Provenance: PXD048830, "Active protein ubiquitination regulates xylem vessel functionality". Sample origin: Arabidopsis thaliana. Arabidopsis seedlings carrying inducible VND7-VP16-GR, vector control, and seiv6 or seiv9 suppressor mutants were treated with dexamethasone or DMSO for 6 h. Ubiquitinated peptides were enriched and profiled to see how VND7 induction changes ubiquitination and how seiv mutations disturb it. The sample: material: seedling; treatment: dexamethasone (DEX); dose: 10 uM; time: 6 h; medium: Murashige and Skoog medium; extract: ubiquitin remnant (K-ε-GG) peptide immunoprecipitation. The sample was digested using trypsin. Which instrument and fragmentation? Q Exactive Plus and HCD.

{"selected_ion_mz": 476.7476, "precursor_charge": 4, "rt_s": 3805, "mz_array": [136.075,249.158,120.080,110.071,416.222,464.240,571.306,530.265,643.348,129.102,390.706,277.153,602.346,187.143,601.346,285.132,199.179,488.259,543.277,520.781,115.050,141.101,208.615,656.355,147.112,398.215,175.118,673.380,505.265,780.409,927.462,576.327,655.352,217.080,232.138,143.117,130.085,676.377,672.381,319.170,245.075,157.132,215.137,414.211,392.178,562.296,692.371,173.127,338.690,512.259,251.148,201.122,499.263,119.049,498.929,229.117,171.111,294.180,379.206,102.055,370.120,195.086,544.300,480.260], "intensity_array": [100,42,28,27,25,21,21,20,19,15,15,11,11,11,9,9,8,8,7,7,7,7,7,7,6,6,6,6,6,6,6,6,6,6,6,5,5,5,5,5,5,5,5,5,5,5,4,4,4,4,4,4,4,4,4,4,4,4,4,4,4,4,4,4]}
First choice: YLDEK[GG]TIFHLNPSGR (confidence 99%)
Mass error: +1.3 ppm
Intensity explained: 71%
Cleavages seen: 13 of 14
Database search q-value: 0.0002
Observed mass: 1902.961 Da
Matched peaks:
Imm-Y	136.08
a2	249.16
Imm-F	120.08
Imm-H	110.07
y4	416.22
y8 2+	464.24
y10 2+	571.31
y5	530.27
y6	643.35
y7 2+	390.71
b2	277.15
int. TI-CO	187.14
int. FH	285.13
y13 3+	543.28
y9 2+	520.78
y4 2+	208.62
y4-H2O	398.22
y1	175.12
y7	780.41
int. DE-CO	217.08
y2	232.14
y3	319.17
int. DE	245.08
int. TI	215.14
b3	392.18
y10-H2O 2+	562.30
y11 2+	692.37
y5-H2O	512.26
int. HL	251.15
int. LD-CO	201.12
int. TIFH	499.26
int. LD	229.12
Imm-E	102.06
Probably co-isolated: LYHLQVALGHFK (3+), giving y1 147.11, y2 294.18, b3 414.21, y4 488.26, y5 601.35, b5 655.35, y6 672.38